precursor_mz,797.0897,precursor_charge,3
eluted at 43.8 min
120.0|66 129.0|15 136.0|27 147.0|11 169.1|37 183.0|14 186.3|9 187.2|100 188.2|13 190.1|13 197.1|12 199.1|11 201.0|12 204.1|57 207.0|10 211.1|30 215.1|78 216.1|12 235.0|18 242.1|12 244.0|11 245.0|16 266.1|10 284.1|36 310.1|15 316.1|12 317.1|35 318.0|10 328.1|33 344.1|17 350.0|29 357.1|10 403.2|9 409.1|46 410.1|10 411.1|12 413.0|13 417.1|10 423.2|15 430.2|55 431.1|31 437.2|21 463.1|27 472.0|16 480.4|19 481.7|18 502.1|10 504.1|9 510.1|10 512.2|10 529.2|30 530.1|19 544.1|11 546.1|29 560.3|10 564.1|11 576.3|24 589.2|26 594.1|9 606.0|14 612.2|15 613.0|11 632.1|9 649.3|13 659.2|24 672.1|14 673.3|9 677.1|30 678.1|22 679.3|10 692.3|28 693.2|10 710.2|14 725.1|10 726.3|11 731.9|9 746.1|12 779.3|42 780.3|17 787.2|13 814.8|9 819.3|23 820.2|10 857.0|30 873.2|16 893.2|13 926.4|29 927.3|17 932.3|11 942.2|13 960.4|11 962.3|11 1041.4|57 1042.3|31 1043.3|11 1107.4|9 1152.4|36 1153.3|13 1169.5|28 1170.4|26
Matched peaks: 147.0 [y1]; 204.1 [y2]; 317.1 [y3]; 430.2 [y4]; 529.2 [y5]; 692.3 [y6]; 779.3 [y7]; 926.4 [y8]; 1041.4 [y9]; 1169.5 [y10]; 857.0 [y15^2]; 215.1 [b2]; 328.1 [b3]; 677.1 [b6]; 960.4 [b9]; 1107.4 [b10]; 129.0 [y1-H2O]; 310.1 [b3-H2O]; 659.2 [b6-H2O]; 187.2 [a2]; 649.3 [a6]; 932.3 [a9]; 512.2 [b5-H2O or y5-NH3]; 120.0 [imm F]; 136.0 [imm Y]; 693.2 [y6 13C]; 780.3 [y7 13C]; 927.3 [y8 13C]; 1042.3 [y9 13C]
Best hit: TLIMAM[Oxidation]PVSFLQDFSYVLLGK
Confidence: 0.80
Could also be: TLIM[Oxidation]AMPVSFLQDFSYVLLGK, probability 0.15
Same sequence; the site is what is uncertain.

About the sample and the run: The study covers Drosophila melanogaster and Homo sapiens. Recorded for this sample: strain: S2. Protease used: trypsin. The instrument in this experiment was Orbitrap Fusion. Fragment m/z values are accurate only to about 0.5.